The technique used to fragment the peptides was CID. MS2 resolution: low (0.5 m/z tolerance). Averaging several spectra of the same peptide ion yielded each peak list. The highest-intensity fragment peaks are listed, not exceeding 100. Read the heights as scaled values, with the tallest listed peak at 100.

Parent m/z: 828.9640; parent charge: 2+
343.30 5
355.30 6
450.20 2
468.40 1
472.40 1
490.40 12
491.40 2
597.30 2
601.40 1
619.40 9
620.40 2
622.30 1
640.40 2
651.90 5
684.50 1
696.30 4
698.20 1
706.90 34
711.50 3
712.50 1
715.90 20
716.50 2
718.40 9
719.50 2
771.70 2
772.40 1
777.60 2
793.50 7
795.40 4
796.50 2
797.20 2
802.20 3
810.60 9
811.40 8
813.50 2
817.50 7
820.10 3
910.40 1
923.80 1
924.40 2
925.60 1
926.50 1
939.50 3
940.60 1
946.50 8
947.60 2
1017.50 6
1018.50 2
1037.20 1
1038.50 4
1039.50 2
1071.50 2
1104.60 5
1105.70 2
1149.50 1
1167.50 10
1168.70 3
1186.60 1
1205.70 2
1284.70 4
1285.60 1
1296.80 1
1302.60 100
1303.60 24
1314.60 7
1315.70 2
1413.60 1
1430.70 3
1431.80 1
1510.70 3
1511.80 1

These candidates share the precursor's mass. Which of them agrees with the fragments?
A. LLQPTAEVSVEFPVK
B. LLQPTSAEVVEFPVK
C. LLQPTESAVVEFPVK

Answer: B
Matched b and y ions by option: 17 for A, 22 for B and 18 for C.

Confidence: secure
Assigned peaks:
  343.30 y3
  355.30 b3
  490.40 y4
  491.40 y4 iso1
  619.40 y5
  620.40 y5 iso1
  651.90 y12++
  706.90 y13-H2O++
  711.50 b7
  712.50 b7 iso1
  715.90 y13++
  718.40 y6
  719.50 y6 iso1
  817.50 y7
  820.10 precursor-H2O++
  939.50 b9
  940.60 b9 iso1
  946.50 y8
  947.60 y8 iso1
  1017.50 y9
  1018.50 y9 iso1
  1038.50 b10
  1039.50 b10 iso1
  1104.60 y10
  1105.70 y10 iso1
  1167.50 b11
  1168.70 b11 iso1
  1205.70 y11
  1284.70 y12-H2O
  1302.60 y12
  1303.60 y12 iso1
  1314.60 b12
  1315.70 b12 iso1
  1430.70 y13
  1431.80 y13 iso1
  1510.70 b14
  1511.80 b14 iso1